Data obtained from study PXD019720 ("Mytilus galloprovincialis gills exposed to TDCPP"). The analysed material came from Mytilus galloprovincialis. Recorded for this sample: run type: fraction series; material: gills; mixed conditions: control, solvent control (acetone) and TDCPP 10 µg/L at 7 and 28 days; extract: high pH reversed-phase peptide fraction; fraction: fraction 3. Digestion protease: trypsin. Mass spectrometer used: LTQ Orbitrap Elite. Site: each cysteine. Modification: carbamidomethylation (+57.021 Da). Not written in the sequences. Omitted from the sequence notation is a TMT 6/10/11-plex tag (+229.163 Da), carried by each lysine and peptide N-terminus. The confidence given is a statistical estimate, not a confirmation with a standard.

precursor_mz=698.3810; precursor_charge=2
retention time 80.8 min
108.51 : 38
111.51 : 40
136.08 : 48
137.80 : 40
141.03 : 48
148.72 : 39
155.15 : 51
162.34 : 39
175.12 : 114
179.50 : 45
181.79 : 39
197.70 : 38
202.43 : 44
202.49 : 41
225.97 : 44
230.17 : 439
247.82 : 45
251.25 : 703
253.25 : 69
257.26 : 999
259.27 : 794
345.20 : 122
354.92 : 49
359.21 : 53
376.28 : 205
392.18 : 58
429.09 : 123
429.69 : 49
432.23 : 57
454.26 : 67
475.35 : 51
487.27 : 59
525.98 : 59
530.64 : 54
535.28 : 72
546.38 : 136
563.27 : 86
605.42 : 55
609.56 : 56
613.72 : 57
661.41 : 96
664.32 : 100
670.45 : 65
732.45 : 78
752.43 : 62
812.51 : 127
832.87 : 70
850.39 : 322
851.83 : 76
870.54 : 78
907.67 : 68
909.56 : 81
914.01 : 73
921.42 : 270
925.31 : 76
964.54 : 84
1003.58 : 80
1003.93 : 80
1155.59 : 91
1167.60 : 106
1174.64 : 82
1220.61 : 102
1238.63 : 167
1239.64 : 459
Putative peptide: DSMTADAVK
Assignment confidence: 99%
Formula: C53[13C]8H104N12[15N]2O20S | Calculated monoisotopic mass: 1394.7481 Da | Mass error: -0.5 ppm | Intensity explained: 26% | Bonds covered: 8 of 8 | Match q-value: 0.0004 | From protein: Pyruvate carboxylase (MGAL_10B012216, A0A8B6G4A3) | Protein's organism: Mytilus galloprovincialis | Precursor neutral mass: 1394.747 Da | Residues the ladder does not order: none
Assigned peaks: 376.28 -> y1, 475.35 -> y2, 546.38 -> y3, 661.41 -> y4, 732.45 -> y5, 964.54 -> y7, 345.20 -> b1, 432.23 -> b2, 563.27 -> b3, 664.32 -> b4, 850.39 -> b6, 921.42 -> b7, 535.28 -> a3, 230.17 -> whole tag